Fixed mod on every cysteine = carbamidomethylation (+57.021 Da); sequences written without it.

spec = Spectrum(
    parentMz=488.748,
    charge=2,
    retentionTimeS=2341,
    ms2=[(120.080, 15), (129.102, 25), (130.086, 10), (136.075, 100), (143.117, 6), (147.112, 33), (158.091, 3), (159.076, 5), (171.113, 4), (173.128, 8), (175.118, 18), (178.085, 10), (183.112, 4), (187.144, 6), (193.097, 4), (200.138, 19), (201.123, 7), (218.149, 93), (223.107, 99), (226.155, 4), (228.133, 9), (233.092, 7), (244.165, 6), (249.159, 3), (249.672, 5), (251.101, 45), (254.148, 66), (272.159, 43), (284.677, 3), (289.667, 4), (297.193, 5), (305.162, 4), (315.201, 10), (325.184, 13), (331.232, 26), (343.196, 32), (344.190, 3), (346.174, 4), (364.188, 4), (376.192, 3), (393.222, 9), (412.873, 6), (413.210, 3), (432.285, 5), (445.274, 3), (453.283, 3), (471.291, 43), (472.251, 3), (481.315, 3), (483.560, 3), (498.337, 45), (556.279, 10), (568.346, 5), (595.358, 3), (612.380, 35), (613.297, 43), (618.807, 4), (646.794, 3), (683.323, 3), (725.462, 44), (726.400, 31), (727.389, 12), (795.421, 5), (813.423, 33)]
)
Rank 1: YSLGYAFR
How sure: firm
Lower-ranked matches: nothing close
Modifications: none | Formula: C47H65N11O12 | Matched intensity: 35% | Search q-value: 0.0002
Interpreted peaks: y1 175.118; y3 393.222; y4 556.279; y6 726.400; y7 813.423; b2 251.101; b3 364.188; y1-NH3 158.091; y2-NH3 305.162; y3-NH3 376.192; y7-H2O 795.421; b2-H2O 233.092; b3-H2O 346.174; a2 223.107; F immonium 120.080; Y immonium 136.075

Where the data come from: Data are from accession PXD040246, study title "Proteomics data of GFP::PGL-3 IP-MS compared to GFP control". Organism(s): Caenorhabditis elegans. Sample details: material: embryos; treatment: heat stress (26 °C); extract: GFP-Trap immunoprecipitation. enzyme=trypsin. Note that the data were acquired on Orbitrap Exploris 480 with HCD fragmentation.